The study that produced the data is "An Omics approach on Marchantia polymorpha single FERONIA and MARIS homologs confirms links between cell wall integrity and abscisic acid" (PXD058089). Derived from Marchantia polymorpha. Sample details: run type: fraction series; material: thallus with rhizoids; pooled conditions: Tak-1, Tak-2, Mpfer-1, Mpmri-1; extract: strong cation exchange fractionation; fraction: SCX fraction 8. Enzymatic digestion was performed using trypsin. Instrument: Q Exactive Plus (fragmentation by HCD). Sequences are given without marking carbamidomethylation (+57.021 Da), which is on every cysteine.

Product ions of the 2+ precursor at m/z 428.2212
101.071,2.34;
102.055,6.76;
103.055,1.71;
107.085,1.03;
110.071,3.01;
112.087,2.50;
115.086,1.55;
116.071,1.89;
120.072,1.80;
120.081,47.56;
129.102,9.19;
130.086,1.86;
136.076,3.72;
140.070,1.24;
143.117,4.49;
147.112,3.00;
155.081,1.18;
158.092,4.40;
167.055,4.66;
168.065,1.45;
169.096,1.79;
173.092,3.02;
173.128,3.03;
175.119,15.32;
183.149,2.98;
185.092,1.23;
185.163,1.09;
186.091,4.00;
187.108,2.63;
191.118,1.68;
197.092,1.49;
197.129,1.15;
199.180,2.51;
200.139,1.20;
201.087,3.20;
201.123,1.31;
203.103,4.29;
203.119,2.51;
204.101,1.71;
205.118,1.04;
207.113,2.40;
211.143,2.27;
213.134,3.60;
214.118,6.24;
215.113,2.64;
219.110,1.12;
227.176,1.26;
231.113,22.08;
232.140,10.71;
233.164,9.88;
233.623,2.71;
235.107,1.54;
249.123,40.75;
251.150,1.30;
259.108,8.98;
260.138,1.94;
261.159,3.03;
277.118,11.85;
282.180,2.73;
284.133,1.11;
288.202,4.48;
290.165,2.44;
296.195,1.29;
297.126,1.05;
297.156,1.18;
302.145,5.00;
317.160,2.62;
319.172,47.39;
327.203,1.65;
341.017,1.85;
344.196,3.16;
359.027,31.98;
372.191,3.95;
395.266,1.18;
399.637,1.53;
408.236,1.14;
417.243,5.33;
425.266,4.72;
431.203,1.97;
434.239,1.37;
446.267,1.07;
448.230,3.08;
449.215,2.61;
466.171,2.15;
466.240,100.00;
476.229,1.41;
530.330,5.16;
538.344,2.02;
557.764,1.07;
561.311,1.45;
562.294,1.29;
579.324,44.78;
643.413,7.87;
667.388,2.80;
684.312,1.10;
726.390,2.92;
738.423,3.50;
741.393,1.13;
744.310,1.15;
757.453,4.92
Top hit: EFIFSGR
ID confidence: very strong, 99%
Modifications: none; Mass error: -0.9 ppm; Backbone bonds with an ion: 6 of 6; Protein match: Aspartyl aminopeptidase (AXG93_1712s1670, A0A176VZ18); Measured neutral mass: 854.428 Da
Peak identities:
- a1+, 102.055
- immonium R-NH3, 112.087
- immonium F, 120.081
- y1-NH3+, 158.092
- y1+, 175.119
- FS-CO internal, 207.113
- y2-NH3+, 215.113
- y2+, 232.140
- FI-CO internal, 233.164
- y4++, 233.623
- FS internal, 235.107
- a2+, 249.123
- b2-H2O+, 259.108
- FI internal, 261.159
- b2+, 277.118
- y5++, 290.165
- y3-NH3+, 302.145
- y3+, 319.172
- b3-H2O+, 372.191
- y4-H2O+, 448.230
- y4-NH3+, 449.215
- y4+, 466.240
- y5-H2O+, 561.311
- y5-NH3+, 562.294
- y5+, 579.324
- y6+, 726.390